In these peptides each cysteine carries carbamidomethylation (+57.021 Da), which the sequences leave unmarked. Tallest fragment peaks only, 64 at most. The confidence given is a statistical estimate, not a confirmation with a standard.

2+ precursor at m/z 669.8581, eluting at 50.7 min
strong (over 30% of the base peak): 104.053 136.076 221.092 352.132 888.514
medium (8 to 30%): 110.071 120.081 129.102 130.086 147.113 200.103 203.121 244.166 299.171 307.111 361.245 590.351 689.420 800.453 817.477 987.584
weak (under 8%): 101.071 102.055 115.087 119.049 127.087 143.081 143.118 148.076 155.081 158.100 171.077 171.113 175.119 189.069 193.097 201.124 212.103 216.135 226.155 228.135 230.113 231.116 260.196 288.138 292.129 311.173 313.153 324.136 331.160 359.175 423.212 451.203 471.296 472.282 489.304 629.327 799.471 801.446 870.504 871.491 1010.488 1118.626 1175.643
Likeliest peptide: YGMVAQVTQTLK [very strong]
Modifications: none; Monoisotopic mass: 1337.7013 Da; Mass error: +0.2 ppm; Backbone bonds with an ion: 11 of 11; Protein: Apolipoprotein B-100 (APOB, P04114); Position in protein: 276-287; Taxon: Homo sapiens
Assignments:
- y1, 147.113
- y2, 260.196
- y3, 361.245
- y4, 489.304
- y5, 590.351
- y6, 689.420
- y7, 817.477
- y8, 888.514
- y9, 987.584
- y10, 1118.626
- y11, 1175.643
- b2, 221.092
- b3, 352.132
- b4, 451.203
- y1-H2O, 129.102
- y1-NH3, 130.086
- y4-H2O, 471.296
- y7-H2O, 799.471
- y7-NH3, 800.453
- y8-H2O, 870.504
- y8-NH3, 871.491
- a2, 193.097
- a3, 324.136
- VA-CO internal, 143.118
- VA internal, 171.113
- GM internal, 189.069
- AQ internal, 200.103
- VT internal, 201.124
- MV-CO internal, 203.121
- TQ-H2O internal, 212.103
- QV internal, 228.135
- TQ internal, 230.113
- MV internal, 231.116
- GMV internal, 288.138
- VAQ internal, 299.171
- TQT-H2O internal, 313.153
- TQT internal, 331.160
- GMVA internal, 359.175
- imm(Q), 101.071
- imm(M), 104.053
- imm(Y), 136.076

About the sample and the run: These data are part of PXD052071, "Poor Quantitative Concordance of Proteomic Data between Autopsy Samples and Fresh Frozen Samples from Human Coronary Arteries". Sample origin: Homo sapiens. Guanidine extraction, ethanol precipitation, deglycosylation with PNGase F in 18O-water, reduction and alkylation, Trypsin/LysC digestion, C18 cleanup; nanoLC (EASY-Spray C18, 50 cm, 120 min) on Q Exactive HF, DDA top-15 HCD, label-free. Recorded for this sample: material: left anterior descending coronary artery, distal segment. Digested with trypsin. The measurements used Q Exactive HF as the mass spectrometer and HCD for fragmentation.